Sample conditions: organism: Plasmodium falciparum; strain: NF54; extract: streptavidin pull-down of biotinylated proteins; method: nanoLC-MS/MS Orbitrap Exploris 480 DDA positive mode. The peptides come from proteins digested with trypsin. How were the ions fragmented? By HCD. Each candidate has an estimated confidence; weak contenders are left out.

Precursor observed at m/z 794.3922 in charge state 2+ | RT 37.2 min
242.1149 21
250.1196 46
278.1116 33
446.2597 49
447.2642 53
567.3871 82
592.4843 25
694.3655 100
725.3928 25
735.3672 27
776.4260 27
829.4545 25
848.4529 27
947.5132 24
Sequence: NYDTFVLDTIQMK
Match confidence: probable
PTMs: none
Formula: C71H110N16O23S
Monoisotopic mass: 1586.7650 Da
Explained intensity: 28%
Neutral mass: 1586.770 Da
Stretches of unproven order: N1-Y2, D3-F5, D8-K13
Identified fragments:
242.1149 21 unknown
250.1196 46 a2
278.1116 33 b2
446.2597 49 unknown
447.2642 53 unknown
567.3871 82 unknown
592.4843 25 unknown
694.3655 100 unknown
725.3928 25 unknown
735.3672 27 y6
776.4260 27 unknown
829.4545 25 unknown
848.4529 27 y7
947.5132 24 y8